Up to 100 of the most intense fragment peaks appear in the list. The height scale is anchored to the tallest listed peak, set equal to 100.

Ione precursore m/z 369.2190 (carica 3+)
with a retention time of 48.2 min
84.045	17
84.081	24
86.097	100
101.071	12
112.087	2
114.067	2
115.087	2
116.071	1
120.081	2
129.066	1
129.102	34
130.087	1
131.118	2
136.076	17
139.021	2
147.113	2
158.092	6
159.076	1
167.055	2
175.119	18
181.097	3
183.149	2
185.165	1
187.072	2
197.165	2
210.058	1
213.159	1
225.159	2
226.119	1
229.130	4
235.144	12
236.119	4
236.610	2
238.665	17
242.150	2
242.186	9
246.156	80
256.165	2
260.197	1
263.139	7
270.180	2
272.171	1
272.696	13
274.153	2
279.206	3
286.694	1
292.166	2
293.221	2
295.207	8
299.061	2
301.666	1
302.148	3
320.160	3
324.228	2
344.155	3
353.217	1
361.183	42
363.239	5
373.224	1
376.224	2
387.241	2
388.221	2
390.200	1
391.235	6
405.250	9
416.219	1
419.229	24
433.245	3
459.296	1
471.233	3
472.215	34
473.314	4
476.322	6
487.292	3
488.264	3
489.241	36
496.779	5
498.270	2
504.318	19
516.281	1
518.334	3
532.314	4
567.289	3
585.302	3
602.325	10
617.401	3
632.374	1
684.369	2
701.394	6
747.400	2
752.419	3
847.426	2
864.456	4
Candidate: LKYVLQDAR
Posterior probability: 99%
Modified residues: none | Elemental formula: C50H84N14O14 | Monoisotopic mass: 1104.6291 Da | Mass error: +5.4 ppm | Organism: Homo sapiens | Neutral mass: 1104.635 Da | Residues the ladder does not order: none
Peak labels:
84.045 immonium Q-NH3
84.081 immonium K-NH3
86.097 immonium L/I
101.071 immonium Q
112.087 immonium R-NH3
136.076 immonium Y
158.092 y1-NH3
159.076 DA-CO internal
175.119 y1
181.097 y3²⁺
185.165 VL-CO internal
187.072 DA internal
213.159 VL internal
225.159 b2-NH3
229.130 y2-NH3
235.144 YV-CO internal
236.119 y4-H2O²⁺
236.610 y4-NH3²⁺
242.150 LQ internal
242.186 b2
246.156 y2
263.139 YV internal
292.166 KY internal
301.666 y5²⁺
344.155 y3-NH3
361.183 y3
376.224 YVL internal
387.241 b3-H2O
388.221 b3-NH3
391.235 KYV internal
405.250 b3
471.233 y4-H2O
472.215 y4-NH3
476.322 a4
487.292 b4-NH3
488.264 y8-NH3²⁺
489.241 y4
496.779 y8²⁺
504.318 b4
585.302 y5-NH3
602.325 y5
617.401 b5
684.369 y6-NH3
701.394 y6
847.426 y7-NH3
864.456 y7

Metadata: Sample from Homo sapiens. Recorded for this sample: strain: HEK293T; material: cells. Digestion: trypsin. Note that fragmentation was by HCD.